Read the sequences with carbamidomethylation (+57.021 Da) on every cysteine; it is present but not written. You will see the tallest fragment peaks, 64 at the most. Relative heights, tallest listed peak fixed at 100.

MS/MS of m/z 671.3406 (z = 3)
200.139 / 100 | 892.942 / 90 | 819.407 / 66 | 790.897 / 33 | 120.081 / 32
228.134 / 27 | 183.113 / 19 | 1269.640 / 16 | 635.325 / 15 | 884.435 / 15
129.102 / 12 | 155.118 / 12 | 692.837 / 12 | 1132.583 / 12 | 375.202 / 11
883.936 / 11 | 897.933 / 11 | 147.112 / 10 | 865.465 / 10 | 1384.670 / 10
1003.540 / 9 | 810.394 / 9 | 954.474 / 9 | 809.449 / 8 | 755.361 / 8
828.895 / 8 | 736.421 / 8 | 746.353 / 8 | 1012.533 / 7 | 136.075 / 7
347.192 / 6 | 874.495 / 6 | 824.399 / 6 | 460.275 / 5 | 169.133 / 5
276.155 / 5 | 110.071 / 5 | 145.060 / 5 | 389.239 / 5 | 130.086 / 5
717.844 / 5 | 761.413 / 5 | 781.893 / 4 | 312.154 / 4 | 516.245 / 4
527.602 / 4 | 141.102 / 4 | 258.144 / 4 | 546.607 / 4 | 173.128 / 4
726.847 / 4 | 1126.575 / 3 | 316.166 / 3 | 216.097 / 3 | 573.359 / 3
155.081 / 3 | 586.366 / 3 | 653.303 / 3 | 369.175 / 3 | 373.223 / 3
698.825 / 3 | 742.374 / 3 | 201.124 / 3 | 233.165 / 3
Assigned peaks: H immonium (110.071), F immonium (120.081), y1-H2O+ (129.102), y1-NH3+ (130.086), y1+ (147.112), internal GP (155.081), a2+ (200.139), b2+ (228.134), y2-H2O+ (258.144), y2+ (276.155), internal PVD (312.154), internal GPVD (369.175), b3+ (375.202), y3+ (389.239), y14+++ (546.607), y10++ (635.325), y11++ (692.837), y12++ (742.374), y6+ (761.413), y13-H2O++ (781.893), y13++ (790.897), y14++ (819.407), y7+ (874.495), y15-H2O++ (883.936), y15-NH3++ (884.435), y15++ (892.942), y8+ (1003.540), y9+ (1132.583), y10+ (1269.640), y11+ (1384.670)
ID: NLFGPVDHEELTRDLEK
Certainty: 0.99
Could also be: nothing close
Chemical formula: C88H138N24O30; Mass error: -0.5 ppm; Intensity explained: 72%; Species: Homo sapiens; Measured neutral mass: 2011.000 Da; Order not fixed by the main ion series: N1-L2, T12-D14

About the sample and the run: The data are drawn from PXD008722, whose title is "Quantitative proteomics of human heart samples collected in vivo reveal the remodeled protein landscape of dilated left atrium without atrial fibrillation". The specimen is from Homo sapiens. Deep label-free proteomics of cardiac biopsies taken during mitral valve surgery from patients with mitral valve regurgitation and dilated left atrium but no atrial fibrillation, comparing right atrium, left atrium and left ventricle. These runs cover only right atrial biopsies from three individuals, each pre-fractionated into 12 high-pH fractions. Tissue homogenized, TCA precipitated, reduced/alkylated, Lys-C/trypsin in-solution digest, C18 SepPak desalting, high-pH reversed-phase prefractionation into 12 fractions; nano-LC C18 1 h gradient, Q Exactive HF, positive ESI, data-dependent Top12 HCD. Experimental condition: material: right atrium biopsy; clinical group: mitral valve regurgitation; fraction: 9. Protease for the digest: trypsin. The peptide ions were fragmented by HCD.